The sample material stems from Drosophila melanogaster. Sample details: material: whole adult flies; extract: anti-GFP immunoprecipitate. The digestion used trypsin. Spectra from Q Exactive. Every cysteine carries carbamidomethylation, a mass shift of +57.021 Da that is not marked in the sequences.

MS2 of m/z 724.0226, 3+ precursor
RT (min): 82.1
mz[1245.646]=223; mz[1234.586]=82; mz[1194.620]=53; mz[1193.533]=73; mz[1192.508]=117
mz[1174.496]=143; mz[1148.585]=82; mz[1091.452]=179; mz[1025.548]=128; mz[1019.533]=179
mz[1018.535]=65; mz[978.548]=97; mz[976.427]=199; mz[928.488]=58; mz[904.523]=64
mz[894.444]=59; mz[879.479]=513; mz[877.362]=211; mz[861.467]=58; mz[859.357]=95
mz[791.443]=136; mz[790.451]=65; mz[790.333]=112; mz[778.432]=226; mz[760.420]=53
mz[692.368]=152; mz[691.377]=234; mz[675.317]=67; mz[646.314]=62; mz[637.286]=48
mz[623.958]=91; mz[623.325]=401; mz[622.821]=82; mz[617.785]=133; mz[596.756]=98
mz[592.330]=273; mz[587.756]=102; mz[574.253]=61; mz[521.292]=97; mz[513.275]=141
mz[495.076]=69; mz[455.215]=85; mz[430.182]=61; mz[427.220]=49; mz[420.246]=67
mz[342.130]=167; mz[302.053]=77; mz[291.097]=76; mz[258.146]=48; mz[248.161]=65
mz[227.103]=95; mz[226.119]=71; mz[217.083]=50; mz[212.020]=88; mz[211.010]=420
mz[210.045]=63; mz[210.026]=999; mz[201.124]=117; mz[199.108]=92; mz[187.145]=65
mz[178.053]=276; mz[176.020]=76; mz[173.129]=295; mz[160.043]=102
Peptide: DRTNSTDSVDTVTSVATTATK, probability 0.99
Mods: none; Formula: C86H148N26O39; Calculated mass: 2169.0397 Da; Error: +2.9 ppm; Explained intensity: 33%; Backbone bonds with an ion: 12 of 20; Measured neutral mass: 2169.046 Da; Stretches of unproven order: D1-S5, T6-D7, S14-V15, T18-A19, T20-K21
Ion assignments: 248.161 [y(2)], 258.146 [int SVA], 420.246 [y(4)], 430.182 [b(8)-H2O^2], 521.292 [y(5)], 574.253 [b(5)], 587.756 [b(11)-H2O^2], 592.330 [y(6)], 596.756 [b(11)^2], 637.286 [b(12)-H2O^2], 760.420 [y(8)-H2O], 778.432 [y(8)], 790.333 [b(7)], 859.357 [b(8)-H2O], 861.467 [y(9)-H2O], 877.362 [b(8)], 879.479 [y(9)], 976.427 [b(9)], 978.548 [y(10)], 1091.452 [b(10)], 1174.496 [b(11)-H2O], 1192.508 [b(11)], 1194.620 [y(12)]